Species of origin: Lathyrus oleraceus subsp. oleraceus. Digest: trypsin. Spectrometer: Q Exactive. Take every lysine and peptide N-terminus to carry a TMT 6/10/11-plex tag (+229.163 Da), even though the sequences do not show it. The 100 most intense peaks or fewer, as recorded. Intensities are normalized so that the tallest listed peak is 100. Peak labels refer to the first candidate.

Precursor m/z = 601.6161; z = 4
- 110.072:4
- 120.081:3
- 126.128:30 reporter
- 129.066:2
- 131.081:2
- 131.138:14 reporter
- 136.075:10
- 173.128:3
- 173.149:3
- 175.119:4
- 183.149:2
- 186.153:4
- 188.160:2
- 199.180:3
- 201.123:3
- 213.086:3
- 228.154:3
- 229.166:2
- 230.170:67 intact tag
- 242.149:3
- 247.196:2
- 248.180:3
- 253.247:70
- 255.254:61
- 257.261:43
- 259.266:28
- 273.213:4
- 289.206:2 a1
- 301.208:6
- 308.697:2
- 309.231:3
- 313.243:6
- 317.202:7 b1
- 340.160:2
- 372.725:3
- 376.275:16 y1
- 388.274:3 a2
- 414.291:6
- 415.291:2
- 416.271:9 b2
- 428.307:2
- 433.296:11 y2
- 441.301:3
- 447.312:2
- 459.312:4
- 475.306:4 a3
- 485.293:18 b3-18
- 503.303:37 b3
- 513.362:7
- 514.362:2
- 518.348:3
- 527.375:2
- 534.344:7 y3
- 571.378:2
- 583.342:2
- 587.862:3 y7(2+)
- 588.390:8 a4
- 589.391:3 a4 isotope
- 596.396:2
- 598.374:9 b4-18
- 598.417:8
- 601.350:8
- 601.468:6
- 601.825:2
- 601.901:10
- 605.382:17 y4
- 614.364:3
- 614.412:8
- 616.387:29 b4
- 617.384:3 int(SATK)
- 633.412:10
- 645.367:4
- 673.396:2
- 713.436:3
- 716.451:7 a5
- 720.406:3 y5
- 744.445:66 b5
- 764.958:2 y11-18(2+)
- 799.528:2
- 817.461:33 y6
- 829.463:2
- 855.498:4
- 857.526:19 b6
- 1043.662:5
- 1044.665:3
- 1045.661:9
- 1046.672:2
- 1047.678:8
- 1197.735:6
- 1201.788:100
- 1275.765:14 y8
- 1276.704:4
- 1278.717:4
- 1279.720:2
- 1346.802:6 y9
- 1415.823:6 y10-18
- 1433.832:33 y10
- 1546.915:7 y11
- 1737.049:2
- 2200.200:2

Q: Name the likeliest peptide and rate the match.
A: SVSLQLISATKPDATGK
How sure: 99%

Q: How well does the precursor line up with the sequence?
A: The theoretical m/z is 601.6161, which gives an error of 0.0 ppm.